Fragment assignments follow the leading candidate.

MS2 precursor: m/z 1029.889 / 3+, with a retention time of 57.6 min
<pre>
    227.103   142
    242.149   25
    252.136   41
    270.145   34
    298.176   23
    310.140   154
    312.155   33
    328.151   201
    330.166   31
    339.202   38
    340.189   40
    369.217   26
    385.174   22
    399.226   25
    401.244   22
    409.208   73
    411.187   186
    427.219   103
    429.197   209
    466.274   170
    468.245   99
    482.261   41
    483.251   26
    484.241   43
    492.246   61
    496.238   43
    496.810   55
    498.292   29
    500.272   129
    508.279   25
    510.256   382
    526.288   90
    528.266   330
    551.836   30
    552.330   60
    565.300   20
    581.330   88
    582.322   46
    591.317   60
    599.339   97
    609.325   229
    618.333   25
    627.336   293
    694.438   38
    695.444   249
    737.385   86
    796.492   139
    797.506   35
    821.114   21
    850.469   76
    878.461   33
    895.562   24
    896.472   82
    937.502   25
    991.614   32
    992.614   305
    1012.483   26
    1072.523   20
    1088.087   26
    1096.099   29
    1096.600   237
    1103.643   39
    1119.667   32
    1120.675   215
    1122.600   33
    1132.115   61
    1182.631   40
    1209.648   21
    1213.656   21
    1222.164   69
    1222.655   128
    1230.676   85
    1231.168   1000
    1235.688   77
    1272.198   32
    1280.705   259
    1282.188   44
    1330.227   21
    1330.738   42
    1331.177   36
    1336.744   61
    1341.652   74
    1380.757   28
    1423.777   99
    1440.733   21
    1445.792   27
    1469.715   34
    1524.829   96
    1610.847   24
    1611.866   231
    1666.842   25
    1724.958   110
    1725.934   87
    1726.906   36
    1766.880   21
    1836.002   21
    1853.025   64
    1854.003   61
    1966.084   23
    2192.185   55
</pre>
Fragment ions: y3 +TSR(+6.02) 369.217; y4 +P 466.274; y6 +PK(+4.03) 695.444; y7 +T 796.492; y8 +V 895.562; y9 +P 992.614; y9(2+) 496.810; y10 +Q 1120.675; y11 +D 1235.688; y12 +T 1336.744; y13 +S 1423.777; y14 +T 1524.829; y15 +S 1611.866; y16 +I 1724.958; y18 +LQ 1966.084; y20 +PE 2192.185; y20(2+) 1096.600; y21(2+) +A 1132.115; y22(2+) +T 1182.631; y23(2+) +P 1231.168; y24(2+) +V 1280.705; y25(2+) +V 1330.227; y26(2+) +T 1380.757; b3 +TPE 328.151; b4 +T 429.197; b5 +V 528.266; b6 +V 627.336; b9 +PTA 896.472; y10-17 1103.643; y10-18(2+) 551.836; y10-17(2+) 552.330; y20-17(2+) 1088.087; y23-18(2+) 1222.164; y23-17(2+) 1222.655; y24-17(2+) 1272.198; b3-18 310.140; b4-18 411.187; b5-18 510.256; b6-18 609.325; b9-18 878.461; a5 500.272; a6 599.339; internal-PE 227.103; internal-LQ 242.149; internal-PTA-18 252.136; internal-PTA 270.145; internal-VPT 298.176; internal-ETV-18 312.155; internal-ETV 330.166; internal-PEL 340.189; internal-PETV 427.219; internal-PELQ 468.245; internal-PTAPE 496.238; internal-PETVV 526.288; internal-PELQI 581.330; y25(2+)+i 1330.738
Candidate sequences:
1. TPETVVPTAPELQISTSTDQPVTPK(+4.03)PTSR(+6.02) | firm, 99%
PTMs: a SILAC label on K25 and a heavy SILAC label on R29; Calculated mass: 3086.6381 Da; Intensity explained: 81%; Bonds covered: 21 of 28; Protein match: Mediator of DNA damage checkpoint protein 1 (MDC1, Q14676); Residues: 1321-1349; Taxon: Homo sapiens

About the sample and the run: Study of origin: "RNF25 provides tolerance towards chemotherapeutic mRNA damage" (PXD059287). Derived from Homo sapiens. Proteins were proteolysed with trypsin. These are HCD spectra acquired on Q Exactive Plus.